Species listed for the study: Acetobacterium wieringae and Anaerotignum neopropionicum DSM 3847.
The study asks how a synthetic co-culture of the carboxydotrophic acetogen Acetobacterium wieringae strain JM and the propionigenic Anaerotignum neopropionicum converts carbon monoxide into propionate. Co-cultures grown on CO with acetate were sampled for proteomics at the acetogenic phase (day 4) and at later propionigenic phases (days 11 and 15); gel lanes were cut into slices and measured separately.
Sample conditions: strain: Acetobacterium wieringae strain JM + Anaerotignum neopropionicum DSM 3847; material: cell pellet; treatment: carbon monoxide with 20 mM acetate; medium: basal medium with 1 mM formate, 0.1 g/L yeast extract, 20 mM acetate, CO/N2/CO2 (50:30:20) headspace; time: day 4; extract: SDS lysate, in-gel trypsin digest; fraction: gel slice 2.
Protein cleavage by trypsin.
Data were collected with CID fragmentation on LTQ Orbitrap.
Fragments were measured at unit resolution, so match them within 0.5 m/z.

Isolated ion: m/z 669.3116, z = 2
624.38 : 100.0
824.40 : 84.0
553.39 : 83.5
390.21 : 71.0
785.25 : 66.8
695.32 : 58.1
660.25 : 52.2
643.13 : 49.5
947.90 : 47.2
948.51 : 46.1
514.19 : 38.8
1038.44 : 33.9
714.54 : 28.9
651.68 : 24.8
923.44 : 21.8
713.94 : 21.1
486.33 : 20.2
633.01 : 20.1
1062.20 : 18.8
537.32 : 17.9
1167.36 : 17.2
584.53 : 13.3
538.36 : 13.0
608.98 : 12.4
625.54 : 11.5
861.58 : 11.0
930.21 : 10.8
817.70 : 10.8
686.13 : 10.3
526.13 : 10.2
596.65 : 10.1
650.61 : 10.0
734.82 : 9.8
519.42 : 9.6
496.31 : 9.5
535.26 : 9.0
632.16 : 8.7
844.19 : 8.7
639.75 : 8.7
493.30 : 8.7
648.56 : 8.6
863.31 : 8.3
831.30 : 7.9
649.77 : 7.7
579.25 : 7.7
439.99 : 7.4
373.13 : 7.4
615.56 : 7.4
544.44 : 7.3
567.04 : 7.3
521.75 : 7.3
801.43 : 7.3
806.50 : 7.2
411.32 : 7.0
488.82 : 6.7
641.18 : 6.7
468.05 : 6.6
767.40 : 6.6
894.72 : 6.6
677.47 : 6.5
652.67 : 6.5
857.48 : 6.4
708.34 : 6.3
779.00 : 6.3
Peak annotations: y(3)-NH3 (373.13), y(3) (390.21), a(5) (486.33), b(5)-H2O (496.31), b(5) (514.19), y(4)-H2O (535.26), y(4) (553.39), y(10) 2+ (584.53), y(5) (624.38), y(5) 13C (625.54), b(6) (643.13), prec-H2O 2+ (660.25), y(6)-H2O (677.47), y(6) (695.32), b(8)-H2O (767.40), b(8) (785.25), y(7)-H2O (806.50), y(7) (824.40), y(8) (923.44), b(9) (948.51), y(9) (1038.44), y(10) (1167.36)
Best candidate: GIEDVEAAYNEK
Assignment confidence: 99%
Alternatives: none in contention
Modifications: none; Monoisotopic mass: 1336.6147 Da; Precursor mass error: -4.5 ppm; Share of listed intensity explained: 63%; Bonds covered: 8 of 11; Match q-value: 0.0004; Source protein: 4-hydroxy-3-methylbut-2-enyl diphosphate reductase (ispH, A0A136WDG3); Protein positions: 385-396; Order not shown by the fragments: G1-I2, N10-K12